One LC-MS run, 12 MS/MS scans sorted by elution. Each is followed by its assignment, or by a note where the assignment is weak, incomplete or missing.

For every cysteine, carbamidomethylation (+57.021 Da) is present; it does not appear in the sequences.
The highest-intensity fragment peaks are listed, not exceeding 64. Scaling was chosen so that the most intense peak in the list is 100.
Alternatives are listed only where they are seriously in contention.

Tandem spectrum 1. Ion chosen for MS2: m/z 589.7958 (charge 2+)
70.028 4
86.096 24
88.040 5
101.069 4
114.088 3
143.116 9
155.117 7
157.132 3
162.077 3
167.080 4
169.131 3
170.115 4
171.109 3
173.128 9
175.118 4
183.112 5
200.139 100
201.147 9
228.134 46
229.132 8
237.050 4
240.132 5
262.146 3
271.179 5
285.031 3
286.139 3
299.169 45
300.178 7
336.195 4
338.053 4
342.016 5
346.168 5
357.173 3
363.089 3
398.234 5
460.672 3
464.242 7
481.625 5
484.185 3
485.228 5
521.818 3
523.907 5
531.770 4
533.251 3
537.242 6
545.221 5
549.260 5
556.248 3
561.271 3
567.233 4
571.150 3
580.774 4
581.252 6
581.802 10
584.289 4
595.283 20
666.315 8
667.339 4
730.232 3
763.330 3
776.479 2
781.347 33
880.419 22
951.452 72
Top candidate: NIAVDAMTTSR
Est. probability: 99%
Also possible: none
Modified residues: none
Molecular formula: C47H83N15O18S
Monoisotopic mass: 1177.5761 Da
Error: +0.8 ppm
Explained intensity: 67%
Assignments:
| m/z | ion |
|---|---|
| 86.096 | imm. L/I |
| 88.040 | imm. D |
| 175.118 | y1 |
| 200.139 | a2 |
| 228.134 | b2 |
| 262.146 | y2 |
| 271.179 | a3 |
| 286.139 | internal AVD |
| 299.169 | b3 |
| 346.168 | y3-NH3 |
| 357.173 | internal AVDA |
| 398.234 | b4 |
| 464.242 | y4 |
| 595.283 | y5 |
| 666.315 | y6 |
| 763.330 | y7-H2O |
| 781.347 | y7 |
| 880.419 | y8 |
| 951.452 | y9 |

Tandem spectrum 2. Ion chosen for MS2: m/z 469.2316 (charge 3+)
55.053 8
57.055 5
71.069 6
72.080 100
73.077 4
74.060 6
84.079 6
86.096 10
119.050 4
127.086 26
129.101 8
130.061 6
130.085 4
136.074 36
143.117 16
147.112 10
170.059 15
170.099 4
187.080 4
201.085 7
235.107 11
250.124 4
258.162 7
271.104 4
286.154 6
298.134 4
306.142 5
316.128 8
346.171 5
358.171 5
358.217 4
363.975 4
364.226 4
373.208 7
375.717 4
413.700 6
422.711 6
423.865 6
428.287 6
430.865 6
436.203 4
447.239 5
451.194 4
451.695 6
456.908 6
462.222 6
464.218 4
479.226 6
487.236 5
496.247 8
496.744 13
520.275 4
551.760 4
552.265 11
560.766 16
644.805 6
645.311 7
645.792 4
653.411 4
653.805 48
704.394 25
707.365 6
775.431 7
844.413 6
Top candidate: VWEFHSDTSGLK
Est. probability: 99%
Also possible: none
Modified residues: none
Molecular formula: C64H92N16O20
Monoisotopic mass: 1404.6674 Da
Error: +4.0 ppm
Explained intensity: 47%
Assignments:
| m/z | ion |
|---|---|
| 72.080 | imm. V |
| 74.060 | y1^2 |
| 84.079 | imm. K-NH3 |
| 86.096 | imm. L/I |
| 129.101 | y1-H2O |
| 130.085 | y1-NH3 |
| 147.112 | y1 |
| 258.162 | a2 |
| 286.154 | b2 |
| 316.128 | internal WE |
| 413.700 | y8-H2O^2 |
| 422.711 | y8^2 |
| 436.203 | y11^3 |
| 451.194 | b7^2 |
| 487.236 | y9-H2O^2 |
| 496.247 | y9^2 |
| 551.760 | y10-H2O^2 |
| 560.766 | y10^2 |
| 644.805 | y11-H2O^2 |
| 645.311 | y11-H2O^2 M+1 |
| 653.805 | y11^2 |
| 844.413 | y8 |

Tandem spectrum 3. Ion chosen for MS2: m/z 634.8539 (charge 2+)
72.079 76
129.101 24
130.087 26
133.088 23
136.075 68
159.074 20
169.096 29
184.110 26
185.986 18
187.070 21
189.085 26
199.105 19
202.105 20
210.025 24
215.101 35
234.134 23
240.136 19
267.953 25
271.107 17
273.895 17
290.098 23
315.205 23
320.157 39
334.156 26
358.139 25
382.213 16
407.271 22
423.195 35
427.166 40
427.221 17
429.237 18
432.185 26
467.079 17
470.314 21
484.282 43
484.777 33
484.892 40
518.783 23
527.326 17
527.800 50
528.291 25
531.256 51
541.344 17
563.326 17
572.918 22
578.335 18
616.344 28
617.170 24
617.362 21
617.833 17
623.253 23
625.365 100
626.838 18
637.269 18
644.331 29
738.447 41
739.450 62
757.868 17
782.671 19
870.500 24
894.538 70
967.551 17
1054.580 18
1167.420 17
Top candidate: NPYGVIPVNPAK
Est. probability: 90%
Also possible: none
Modified residues: none
Molecular formula: C59H93N15O16
Monoisotopic mass: 1267.6925 Da
Error: +0.6 ppm
Explained intensity: 36%
Assignments:
| m/z | ion |
|---|---|
| 72.079 | imm. V |
| 129.101 | y1-H2O |
| 130.087 | y1-NH3 |
| 136.075 | imm. Y |
| 184.110 | a2 |
| 315.205 | y3 |
| 320.157 | internal YGV |
| 358.139 | b3-NH3 |
| 432.185 | b4 |
| 531.256 | b5 |
| 616.344 | a6 |
| 625.365 | y6 |
| 644.331 | b6 |
| 738.447 | y7 |
| 894.538 | y9 |
Probable second peptide in the scan: VDSPSELPAVVR [z=2] - b2 215.101, y5 541.344, y8 870.500, y9 967.551, y10 1054.580

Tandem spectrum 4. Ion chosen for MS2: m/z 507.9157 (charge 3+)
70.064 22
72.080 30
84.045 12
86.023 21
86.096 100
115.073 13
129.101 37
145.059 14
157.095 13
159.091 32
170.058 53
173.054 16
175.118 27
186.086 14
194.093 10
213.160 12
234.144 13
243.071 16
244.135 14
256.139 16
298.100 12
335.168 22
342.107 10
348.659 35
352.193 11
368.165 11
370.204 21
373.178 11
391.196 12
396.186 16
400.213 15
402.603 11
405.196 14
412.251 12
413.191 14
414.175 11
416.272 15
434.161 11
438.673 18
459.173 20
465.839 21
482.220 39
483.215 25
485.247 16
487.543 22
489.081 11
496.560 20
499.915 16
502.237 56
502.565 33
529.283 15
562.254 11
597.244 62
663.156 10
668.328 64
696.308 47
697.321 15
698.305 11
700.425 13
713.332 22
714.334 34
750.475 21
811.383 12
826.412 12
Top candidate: WSRPGEIVDCFR
Est. probability: 99%
Also possible: none
Modified residues: only the fixed ones
Molecular formula: C67H100N20O19S
Monoisotopic mass: 1520.7194 Da
Error: +3.8 ppm
Explained intensity: 43%
Assignments:
| m/z | ion |
|---|---|
| 70.064 | imm. P |
| 72.080 | imm. V |
| 84.045 | imm. E-H2O |
| 86.096 | imm. L/I |
| 159.091 | imm. W |
| 175.118 | y1 |
| 213.160 | internal IV |
| 348.659 | y5^2 |
| 405.196 | y6^2 |
| 413.191 | b3-NH3 |
| 482.220 | y3 |
| 502.237 | parent-NH3^3 |
| 597.244 | y4 |
| 668.328 | y11^2 |
| 696.308 | y5 |
| 713.332 | b6 |
| 826.412 | b7 |

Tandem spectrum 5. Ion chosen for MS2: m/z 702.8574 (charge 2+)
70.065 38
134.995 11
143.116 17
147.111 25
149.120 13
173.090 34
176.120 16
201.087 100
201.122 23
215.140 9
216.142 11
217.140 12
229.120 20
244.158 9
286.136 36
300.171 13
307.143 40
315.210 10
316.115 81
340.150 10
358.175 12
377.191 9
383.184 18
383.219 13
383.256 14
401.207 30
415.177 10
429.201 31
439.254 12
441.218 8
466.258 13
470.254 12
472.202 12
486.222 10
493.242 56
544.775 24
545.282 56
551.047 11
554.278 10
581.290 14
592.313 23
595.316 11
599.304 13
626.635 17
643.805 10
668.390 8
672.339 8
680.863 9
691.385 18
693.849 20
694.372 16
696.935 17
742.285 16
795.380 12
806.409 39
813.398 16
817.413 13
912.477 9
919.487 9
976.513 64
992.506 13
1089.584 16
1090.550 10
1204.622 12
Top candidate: AEDLGLDVVSVCK
Est. probability: 99%
Also possible: none
Modified residues: only the fixed ones
Molecular formula: C59H101N15O22S
Monoisotopic mass: 1403.6966 Da
Error: +2.6 ppm
Explained intensity: 55%
Assignments:
| m/z | ion |
|---|---|
| 147.111 | y1 |
| 173.090 | a2 |
| 201.087 | b2 |
| 201.122 | internal DL-CO |
| 229.120 | internal DL |
| 307.143 | y2 |
| 316.115 | b3 |
| 401.207 | a4 |
| 429.201 | b4 |
| 486.222 | b5 |
| 493.242 | y4 |
| 581.290 | b6-H2O |
| 592.313 | y5 |
| 599.304 | b6 |
| 691.385 | y6 |
| 693.849 | parent-H2O^2 |
| 795.380 | b8-H2O |
| 806.409 | y7 |
| 813.398 | b8 |
| 912.477 | b9 |
| 919.487 | y8 |
| 976.513 | y9 |
| 1089.584 | y10 |
| 1204.622 | y11 |

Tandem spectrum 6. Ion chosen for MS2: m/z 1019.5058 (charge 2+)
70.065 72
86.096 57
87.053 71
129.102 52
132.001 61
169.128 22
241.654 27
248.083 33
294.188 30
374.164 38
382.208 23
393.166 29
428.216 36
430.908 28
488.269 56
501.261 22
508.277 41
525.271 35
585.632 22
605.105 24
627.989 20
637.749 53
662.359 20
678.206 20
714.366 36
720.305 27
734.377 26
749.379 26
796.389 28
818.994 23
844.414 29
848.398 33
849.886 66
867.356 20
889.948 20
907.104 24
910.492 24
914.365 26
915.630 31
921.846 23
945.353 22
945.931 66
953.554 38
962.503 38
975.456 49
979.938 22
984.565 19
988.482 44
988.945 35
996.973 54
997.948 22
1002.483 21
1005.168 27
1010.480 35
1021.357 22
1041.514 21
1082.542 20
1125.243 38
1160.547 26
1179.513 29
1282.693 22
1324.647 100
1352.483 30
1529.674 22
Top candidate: IENATGKPVGSIDEAFSFR
Est. probability: 60%
Also possible: none
Assignments:
| m/z | ion |
|---|---|
| 70.065 | imm. P |
| 86.096 | imm. L/I |
| 428.216 | b4 |
| 714.366 | b7 |
| 889.948 | y17-NH3^2 |
| 910.492 | b9 |
| 1324.647 | y12 |

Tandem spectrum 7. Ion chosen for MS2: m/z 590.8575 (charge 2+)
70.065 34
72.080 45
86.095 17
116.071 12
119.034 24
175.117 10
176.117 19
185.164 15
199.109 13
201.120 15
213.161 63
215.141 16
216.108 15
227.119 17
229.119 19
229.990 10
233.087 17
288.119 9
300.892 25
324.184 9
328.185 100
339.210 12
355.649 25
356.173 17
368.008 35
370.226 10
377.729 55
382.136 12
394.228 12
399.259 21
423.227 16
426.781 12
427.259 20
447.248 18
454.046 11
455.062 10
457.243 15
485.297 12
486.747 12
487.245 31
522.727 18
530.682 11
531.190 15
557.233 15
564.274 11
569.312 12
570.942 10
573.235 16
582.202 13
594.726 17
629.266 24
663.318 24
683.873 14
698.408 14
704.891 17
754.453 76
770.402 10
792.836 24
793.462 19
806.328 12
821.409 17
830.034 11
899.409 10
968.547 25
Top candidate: VLDVPGVINVR
Est. probability: 90%
Also possible: none
Modified residues: none
Molecular formula: C53H93N15O15
Monoisotopic mass: 1179.6976 Da
Error: +2.4 ppm
Explained intensity: 39%
Assignments:
| m/z | ion |
|---|---|
| 70.065 | imm. P |
| 72.080 | imm. V |
| 86.095 | imm. L/I |
| 175.117 | y1 |
| 185.164 | a2 |
| 213.161 | b2 |
| 328.185 | b3 |
| 377.729 | y7^2 |
| 399.259 | a4 |
| 427.259 | b4 |
| 754.453 | y7 |
| 793.462 | b8 |
| 968.547 | y9 |

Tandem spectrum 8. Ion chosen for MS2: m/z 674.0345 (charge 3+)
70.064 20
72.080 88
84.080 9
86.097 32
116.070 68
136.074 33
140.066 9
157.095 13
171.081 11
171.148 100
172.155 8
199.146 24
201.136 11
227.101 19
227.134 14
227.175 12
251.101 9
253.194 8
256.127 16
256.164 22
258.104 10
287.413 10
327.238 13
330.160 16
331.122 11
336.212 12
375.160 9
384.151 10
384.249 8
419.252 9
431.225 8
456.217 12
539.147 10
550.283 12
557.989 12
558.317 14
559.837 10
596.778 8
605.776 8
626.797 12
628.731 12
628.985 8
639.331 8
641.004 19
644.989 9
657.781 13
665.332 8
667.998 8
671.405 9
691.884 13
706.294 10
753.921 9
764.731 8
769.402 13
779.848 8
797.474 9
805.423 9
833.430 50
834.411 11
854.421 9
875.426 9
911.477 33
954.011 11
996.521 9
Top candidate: VVGVGAEELGLTGAEHLVNR
Est. probability: 90%
Also possible: none
Modified residues: none
Molecular formula: C87H146N26O29
Monoisotopic mass: 2019.0749 Da
Error: +3.3 ppm
Explained intensity: 37%
Assignments:
| m/z | ion |
|---|---|
| 72.080 | imm. V |
| 86.097 | imm. L/I |
| 171.148 | a2 |
| 199.146 | b2 |
| 256.164 | b3 |
| 641.004 | y19^3 |
| 769.402 | y14^2 |
| 833.430 | y16^2 |
| 911.477 | b10 |
| 996.521 | y9 |

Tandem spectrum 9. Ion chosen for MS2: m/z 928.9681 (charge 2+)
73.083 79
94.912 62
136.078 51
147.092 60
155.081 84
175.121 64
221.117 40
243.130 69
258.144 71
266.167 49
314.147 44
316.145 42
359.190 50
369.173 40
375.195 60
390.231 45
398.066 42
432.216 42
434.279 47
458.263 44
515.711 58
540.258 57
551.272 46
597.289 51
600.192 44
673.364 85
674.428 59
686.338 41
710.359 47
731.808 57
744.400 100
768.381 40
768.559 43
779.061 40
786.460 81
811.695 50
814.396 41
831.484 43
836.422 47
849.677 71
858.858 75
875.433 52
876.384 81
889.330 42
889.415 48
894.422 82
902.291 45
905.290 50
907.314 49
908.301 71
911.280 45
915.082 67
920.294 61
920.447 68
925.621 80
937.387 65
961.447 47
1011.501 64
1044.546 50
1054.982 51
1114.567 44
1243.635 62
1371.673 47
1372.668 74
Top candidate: EGVSLEQAGEIAQAVEAR
Est. probability: 90%
Also possible: none
Modified residues: none
Molecular formula: C77H129N23O30
Monoisotopic mass: 1855.9276 Da
Error: -3.2 ppm
Explained intensity: 21%
Assignments:
| m/z | ion |
|---|---|
| 175.121 | y1 |
| 258.144 | a3 |
| 375.195 | y3 |
| 597.289 | b6-H2O |
| 673.364 | y6 |
| 686.338 | y13^2 |
| 744.400 | y7 |
| 814.396 | b8 |
| 920.447 | parent-NH3^2 |
| 1114.567 | y11 |
| 1371.673 | y13 |
| 1372.668 | y13 M+1 |

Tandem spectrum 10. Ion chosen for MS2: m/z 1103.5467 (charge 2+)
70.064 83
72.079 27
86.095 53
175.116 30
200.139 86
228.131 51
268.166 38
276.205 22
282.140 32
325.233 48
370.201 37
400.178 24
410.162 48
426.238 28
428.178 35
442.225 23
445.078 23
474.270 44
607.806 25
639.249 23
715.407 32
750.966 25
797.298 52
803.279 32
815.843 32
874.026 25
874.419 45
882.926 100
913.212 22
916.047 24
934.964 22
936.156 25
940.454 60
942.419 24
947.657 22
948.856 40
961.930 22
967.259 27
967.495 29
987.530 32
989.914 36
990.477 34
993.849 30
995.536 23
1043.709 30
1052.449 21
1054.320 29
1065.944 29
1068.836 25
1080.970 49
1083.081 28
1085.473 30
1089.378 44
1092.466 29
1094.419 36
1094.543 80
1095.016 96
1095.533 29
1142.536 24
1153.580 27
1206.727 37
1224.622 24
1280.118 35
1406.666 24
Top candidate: NLVDPDSQIADWHAAVEGLR
Est. probability: 90%
Also possible: none
Modified residues: none
Molecular formula: C96H148N28O32
Monoisotopic mass: 2205.0814 Da
Error: -1.2 ppm
Explained intensity: 39%
Assignments:
| m/z | ion |
|---|---|
| 70.064 | imm. P |
| 72.079 | imm. V |
| 86.095 | imm. L/I |
| 175.116 | y1 |
| 200.139 | a2 |
| 228.131 | b2 |
| 428.178 | internal PDSQ |
| 442.225 | b4 |
| 474.270 | y4 |
| 715.407 | y7 |
| 874.419 | y16-NH3^2 |
| 882.926 | y16^2 |
| 940.454 | y17^2 |
| 1094.543 | parent-H2O^2 |
| 1095.016 | parent-NH3^2 |
| 1153.580 | y10 |
| 1224.622 | y11 |

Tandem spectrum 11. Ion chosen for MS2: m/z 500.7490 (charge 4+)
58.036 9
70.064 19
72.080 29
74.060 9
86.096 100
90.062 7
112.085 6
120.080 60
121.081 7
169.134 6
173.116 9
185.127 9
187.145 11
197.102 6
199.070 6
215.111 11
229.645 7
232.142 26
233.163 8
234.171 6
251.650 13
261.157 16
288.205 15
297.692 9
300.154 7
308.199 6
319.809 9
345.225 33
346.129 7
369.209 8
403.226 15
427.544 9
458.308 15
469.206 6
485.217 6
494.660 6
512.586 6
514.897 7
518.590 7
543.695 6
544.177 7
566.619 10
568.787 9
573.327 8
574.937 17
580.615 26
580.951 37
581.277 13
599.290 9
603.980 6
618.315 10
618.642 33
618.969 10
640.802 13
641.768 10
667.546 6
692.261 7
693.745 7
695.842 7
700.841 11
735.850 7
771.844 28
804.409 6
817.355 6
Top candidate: NPRENTSGDNTAGIDLGIR
Est. probability: 60%
Also possible: none
Assignments:
| m/z | ion |
|---|---|
| 70.064 | imm. P |
| 74.060 | imm. T |
| 86.096 | imm. L/I |
| 173.116 | y3^2 |
| 288.205 | y2 |
| 345.225 | y3 |
| 458.308 | y4 |
| 771.844 | b15^2 |

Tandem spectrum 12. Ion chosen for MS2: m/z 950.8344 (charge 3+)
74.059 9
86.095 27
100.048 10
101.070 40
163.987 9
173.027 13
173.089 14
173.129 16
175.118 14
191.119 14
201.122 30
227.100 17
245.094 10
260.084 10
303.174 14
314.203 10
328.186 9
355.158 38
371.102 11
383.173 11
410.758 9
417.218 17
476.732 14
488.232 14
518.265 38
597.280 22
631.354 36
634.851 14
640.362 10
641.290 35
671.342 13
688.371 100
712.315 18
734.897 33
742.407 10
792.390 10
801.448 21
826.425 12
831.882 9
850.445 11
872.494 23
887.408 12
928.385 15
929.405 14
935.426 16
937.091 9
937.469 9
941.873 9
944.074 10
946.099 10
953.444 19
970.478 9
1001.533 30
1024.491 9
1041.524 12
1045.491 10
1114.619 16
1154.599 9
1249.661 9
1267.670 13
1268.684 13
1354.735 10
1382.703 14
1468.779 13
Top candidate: TVINEALNDALLDPEQLEAIGITNQR
Est. probability: 99%
Also possible: none
Modified residues: none
Molecular formula: C122H204N34O44
Monoisotopic mass: 2849.4771 Da
Error: +1.5 ppm
Explained intensity: 64%
Assignments:
| m/z | ion |
|---|---|
| 74.059 | a1 |
| 86.095 | imm. L/I |
| 101.070 | imm. Q |
| 173.129 | a2 |
| 175.118 | y1 |
| 201.122 | b2 |
| 227.100 | internal PE |
| 303.174 | y2 |
| 314.203 | b3 |
| 355.158 | internal PEQ |
| 417.218 | y3 |
| 518.265 | y4 |
| 597.280 | internal PEQLE |
| 631.354 | y5 |
| 671.342 | y6-NH3 |
| 688.371 | y6 |
| 734.897 | y13^2 |
| 792.390 | y14^2 |
| 801.448 | y7 |
| 872.494 | y8 |
| 953.444 | b9-NH3 |
| 970.478 | b9 |
| 1001.533 | y9 |
| 1024.491 | b10-NH3 |
| 1041.524 | b10 |
| 1114.619 | y10 |
| 1154.599 | b11 |
| 1249.661 | b12-H2O |
| 1267.670 | b12 |
| 1268.684 | b12 M+1 |
| 1382.703 | b13 |
| 1468.779 | y13 |

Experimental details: The biological source of the sample is Haloferax mediterranei ATCC 33500. Sample details: strain: R-4 (ATCC 33500); material: membrane fraction (detergent micelles); genotype: wild type; treatment: anaerobic with 50 mM nitrate (denitrifying); time: 6 days anaerobic incubation; medium: 20% salt water with 0.5% yeast extract; extract: Triton X-100 solubilised membrane proteins; method: reversed-phase peptide LC, positive ESI QTOF, Auto MS/MS. The protease used was trypsin. Tandem mass spectra were obtained by CID.